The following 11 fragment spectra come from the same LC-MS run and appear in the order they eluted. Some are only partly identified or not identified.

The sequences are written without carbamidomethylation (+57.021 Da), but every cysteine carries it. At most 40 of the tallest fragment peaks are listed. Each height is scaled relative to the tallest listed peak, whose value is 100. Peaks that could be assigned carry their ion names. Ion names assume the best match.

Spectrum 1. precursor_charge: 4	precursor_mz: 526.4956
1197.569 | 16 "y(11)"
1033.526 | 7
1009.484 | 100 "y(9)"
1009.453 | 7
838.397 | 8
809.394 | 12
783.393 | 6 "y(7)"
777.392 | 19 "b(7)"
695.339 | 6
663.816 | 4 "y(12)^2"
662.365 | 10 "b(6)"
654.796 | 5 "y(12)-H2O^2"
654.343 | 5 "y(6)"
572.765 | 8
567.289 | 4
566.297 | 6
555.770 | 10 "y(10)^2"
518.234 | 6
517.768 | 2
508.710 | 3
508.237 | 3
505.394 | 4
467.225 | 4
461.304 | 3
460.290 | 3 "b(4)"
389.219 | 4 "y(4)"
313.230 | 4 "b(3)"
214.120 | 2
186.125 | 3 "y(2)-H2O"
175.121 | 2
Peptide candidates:
* KLAFSDDESTPEEHQGQGK - 0.90

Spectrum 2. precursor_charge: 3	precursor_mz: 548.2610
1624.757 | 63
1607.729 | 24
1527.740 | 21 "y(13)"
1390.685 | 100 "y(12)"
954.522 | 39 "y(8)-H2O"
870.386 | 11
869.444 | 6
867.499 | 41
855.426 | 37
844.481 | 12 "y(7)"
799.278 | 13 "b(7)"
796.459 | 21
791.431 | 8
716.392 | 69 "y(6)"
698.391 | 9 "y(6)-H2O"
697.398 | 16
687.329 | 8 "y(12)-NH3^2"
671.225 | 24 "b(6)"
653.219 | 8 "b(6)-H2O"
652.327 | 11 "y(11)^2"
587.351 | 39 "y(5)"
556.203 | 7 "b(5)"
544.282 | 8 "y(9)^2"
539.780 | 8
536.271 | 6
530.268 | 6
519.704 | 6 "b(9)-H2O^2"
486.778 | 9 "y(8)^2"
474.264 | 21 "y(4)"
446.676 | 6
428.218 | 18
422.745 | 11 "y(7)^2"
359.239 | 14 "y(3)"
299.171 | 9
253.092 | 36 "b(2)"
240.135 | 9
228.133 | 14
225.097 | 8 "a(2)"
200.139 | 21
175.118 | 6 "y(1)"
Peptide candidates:
* DHSTDDQKEIDALR - 0.99

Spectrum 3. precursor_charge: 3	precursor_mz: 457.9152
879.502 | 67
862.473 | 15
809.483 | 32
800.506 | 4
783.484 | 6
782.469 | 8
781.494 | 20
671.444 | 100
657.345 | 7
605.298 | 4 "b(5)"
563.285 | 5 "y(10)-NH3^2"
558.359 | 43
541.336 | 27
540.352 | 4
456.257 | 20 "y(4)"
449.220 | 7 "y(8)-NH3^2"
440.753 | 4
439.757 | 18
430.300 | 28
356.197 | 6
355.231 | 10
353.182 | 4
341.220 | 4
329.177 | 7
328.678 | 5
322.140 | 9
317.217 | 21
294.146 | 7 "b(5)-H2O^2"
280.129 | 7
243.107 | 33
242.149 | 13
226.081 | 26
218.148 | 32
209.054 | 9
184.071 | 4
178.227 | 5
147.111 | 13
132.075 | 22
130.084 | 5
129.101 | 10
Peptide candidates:
* KTDLM[Oxidation]PTIPSPR - 0.60
Apparently also in the isolation window: NQLQLVAK (2+), giving 147.111 y(1); 218.148 y(2); 243.107 b(2); 317.217 y(3); 430.300 y(4); 558.359 y(5); 671.444 y(6)

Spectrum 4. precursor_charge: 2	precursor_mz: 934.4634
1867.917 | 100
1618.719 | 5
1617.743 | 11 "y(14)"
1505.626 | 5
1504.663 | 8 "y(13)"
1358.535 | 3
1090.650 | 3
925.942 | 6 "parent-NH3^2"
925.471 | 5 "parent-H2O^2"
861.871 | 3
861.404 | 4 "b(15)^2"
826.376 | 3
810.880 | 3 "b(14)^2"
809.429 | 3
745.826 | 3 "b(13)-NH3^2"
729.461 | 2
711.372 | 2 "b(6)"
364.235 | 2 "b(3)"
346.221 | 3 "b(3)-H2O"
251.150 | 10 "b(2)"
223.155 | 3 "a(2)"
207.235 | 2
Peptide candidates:
* HLLFEADADHDDKLTK - 0.90

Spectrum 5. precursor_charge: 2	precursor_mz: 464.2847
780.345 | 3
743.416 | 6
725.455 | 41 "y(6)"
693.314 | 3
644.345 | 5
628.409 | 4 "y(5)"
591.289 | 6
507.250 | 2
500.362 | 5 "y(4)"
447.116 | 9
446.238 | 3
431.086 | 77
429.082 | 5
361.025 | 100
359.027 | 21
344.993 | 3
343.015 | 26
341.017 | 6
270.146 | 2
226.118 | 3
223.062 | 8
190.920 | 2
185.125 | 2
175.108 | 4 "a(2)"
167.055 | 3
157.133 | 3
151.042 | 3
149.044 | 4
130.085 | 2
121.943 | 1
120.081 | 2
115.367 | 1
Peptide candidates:
* TTPQIVLR - 0.90

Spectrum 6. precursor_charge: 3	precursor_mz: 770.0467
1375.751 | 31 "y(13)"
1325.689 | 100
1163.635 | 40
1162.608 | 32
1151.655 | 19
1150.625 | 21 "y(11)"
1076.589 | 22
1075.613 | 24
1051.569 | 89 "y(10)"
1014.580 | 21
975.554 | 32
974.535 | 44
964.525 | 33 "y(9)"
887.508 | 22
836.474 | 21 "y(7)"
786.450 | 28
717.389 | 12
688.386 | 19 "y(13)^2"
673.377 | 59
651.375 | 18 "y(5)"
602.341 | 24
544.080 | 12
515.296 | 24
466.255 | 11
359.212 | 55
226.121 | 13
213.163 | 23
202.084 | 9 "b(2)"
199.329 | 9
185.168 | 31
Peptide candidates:
* SNPTSPTTM[Oxidation]PQVSGAGQSYILR - 0.90

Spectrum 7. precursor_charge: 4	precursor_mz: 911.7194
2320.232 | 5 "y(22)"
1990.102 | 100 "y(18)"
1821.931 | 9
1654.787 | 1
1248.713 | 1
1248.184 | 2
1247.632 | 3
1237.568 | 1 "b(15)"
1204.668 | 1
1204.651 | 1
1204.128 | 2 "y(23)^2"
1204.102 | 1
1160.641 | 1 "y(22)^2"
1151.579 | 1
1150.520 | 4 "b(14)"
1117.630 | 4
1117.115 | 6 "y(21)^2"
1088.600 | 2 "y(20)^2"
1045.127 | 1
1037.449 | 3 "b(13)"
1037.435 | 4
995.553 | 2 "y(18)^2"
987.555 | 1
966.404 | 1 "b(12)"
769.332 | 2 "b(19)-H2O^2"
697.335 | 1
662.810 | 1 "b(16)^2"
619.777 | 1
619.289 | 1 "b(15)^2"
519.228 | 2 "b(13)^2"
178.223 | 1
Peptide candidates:
* KSSSGSSGSGSGALSSSGSVPQVQTVQSLHTLQGVQVK - 0.60

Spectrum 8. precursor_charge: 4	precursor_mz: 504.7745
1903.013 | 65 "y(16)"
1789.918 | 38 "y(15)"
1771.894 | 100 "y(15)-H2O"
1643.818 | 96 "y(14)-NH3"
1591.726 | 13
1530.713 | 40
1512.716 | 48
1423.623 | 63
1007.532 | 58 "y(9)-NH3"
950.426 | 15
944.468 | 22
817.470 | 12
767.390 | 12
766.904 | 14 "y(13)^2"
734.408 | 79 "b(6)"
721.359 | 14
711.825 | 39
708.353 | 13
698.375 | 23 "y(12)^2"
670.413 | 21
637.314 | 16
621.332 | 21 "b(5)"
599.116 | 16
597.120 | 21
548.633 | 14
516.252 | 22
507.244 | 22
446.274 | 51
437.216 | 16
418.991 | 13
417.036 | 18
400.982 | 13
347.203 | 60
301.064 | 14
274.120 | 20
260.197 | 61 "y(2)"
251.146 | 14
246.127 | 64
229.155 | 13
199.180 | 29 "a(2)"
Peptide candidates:
* LLEQHLEEAHLQLSDIK - 0.90

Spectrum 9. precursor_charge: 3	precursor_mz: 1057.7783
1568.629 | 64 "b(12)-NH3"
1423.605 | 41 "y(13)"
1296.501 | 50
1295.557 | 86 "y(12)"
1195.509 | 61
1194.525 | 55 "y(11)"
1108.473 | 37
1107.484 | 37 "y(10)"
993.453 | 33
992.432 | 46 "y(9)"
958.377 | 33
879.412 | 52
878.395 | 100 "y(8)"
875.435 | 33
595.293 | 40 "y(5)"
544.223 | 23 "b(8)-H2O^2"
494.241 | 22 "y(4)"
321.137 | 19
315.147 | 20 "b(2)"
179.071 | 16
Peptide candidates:
* QWTYQTCHEFGFYQTSDNPADTFGDR - 0.90

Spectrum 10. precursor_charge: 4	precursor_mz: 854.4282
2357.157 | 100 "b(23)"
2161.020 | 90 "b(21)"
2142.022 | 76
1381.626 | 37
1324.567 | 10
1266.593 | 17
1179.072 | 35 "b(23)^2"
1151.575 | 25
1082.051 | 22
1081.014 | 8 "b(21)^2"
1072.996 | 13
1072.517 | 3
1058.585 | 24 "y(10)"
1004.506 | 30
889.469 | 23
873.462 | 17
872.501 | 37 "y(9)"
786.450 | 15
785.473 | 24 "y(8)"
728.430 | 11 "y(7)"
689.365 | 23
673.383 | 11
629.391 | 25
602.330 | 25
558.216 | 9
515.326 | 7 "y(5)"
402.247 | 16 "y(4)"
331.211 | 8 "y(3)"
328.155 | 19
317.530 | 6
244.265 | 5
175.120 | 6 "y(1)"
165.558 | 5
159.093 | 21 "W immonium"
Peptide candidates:
* LGVAPTSCHGWIIGEHGDSSVPVWSGVNIAGVR - 0.90

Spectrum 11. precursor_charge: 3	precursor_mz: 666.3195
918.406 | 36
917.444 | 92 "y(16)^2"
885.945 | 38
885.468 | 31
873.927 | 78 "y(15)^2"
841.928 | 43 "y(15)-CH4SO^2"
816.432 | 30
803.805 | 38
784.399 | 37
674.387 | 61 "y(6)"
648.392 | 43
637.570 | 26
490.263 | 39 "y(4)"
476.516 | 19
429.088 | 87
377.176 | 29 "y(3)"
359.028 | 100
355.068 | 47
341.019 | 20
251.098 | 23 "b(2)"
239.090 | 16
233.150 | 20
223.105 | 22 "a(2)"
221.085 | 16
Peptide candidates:
* YSDGEIHFNLM[Oxidation]ALISDR - 0.90

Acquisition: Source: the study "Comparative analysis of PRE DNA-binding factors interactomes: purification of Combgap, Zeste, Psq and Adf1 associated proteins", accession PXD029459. Derived from Drosophila melanogaster. Sample details: strain: S2 cells; material: nuclear extract; extract: immunoprecipitation eluate. The proteins had been digested by trypsin. Spectra from Orbitrap Fusion Lumos.